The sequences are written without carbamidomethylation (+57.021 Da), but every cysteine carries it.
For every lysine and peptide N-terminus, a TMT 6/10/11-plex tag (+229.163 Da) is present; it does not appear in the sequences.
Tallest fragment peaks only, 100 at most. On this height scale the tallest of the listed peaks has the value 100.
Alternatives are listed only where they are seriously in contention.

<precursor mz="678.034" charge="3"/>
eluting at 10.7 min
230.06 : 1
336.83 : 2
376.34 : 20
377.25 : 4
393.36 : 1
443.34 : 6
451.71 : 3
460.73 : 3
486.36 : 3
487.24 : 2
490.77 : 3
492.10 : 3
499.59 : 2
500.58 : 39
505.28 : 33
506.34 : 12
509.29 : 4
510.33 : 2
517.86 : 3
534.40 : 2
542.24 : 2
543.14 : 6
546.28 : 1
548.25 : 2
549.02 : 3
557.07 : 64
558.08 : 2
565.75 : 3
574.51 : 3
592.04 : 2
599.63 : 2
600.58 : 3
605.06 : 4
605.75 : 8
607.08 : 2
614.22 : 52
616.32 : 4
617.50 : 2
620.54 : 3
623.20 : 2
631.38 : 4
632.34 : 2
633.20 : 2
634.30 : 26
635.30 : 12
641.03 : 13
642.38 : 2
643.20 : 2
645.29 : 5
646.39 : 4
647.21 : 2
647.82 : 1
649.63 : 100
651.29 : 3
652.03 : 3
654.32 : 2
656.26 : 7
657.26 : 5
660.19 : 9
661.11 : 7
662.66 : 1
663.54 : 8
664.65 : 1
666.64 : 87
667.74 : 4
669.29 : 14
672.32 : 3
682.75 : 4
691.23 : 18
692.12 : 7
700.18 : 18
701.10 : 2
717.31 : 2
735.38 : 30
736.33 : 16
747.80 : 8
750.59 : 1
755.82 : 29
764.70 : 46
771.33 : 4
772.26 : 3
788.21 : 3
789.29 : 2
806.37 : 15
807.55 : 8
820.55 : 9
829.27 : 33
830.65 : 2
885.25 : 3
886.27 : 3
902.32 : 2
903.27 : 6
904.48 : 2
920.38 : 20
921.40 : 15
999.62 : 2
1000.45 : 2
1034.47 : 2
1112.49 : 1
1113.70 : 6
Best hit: HAAYVNNLNATEEK
Chance of being right: 99%
Elemental formula: C83[13C]8H144N22[15N]2O28
Share of listed intensity explained: 64%
Bonds covered: 10 of 13
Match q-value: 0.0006
Protein's organism: Mus musculus
Cleavage: one end was not made by the enzyme
Residues whose order the peaks leave open: H1-A3, Y4-V5
Labelled peaks: 649.63 b10++, 557.07 b8++, 614.22 b9++, 764.70 b12++, 500.58 b7++, 505.28 y2, 829.27 b13++, 735.38 y4, 755.82 b12-NH3++ or b12-H2O++, 634.30 y3, 920.38 y6, 376.34 y1, 691.23 b11-H2O++ or b11-NH3++, 700.18 b11++, 736.33 y4 isotope, 806.37 y5, 635.30 y3 isotope, 506.34 y2 isotope, 807.55 y5 isotope, 509.29 b3, 771.33 b5, 377.25 y1 isotope, 631.38 y9++, 616.32 y3-H2O, 574.51 y8++, 460.73 y6++, 717.31 y4-H2O, 654.32 b4-H2O

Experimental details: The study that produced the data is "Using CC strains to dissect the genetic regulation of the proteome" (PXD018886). The sample was prepared from Mus musculus. Liver proteomes from male and female mice of 58 Collaborative Cross inbred strains were profiled to study genetic and sex regulation of protein abundance and map protein QTLs. Samples were multiplexed in twelve TMT11plex sets with a pooled reference channel, each fractionated before LC-MS/MS. Recorded for this sample: material: liver; strain: Collaborative Cross inbred strains (mixed); mixed: 10 Collaborative Cross mice of both sexes plus pooled reference channel. Proteolysis: trypsin. The instrument in this experiment was Orbitrap Fusion Lumos; ions were fragmented by CID. Expect fragment mass errors of up to 0.5 m/z.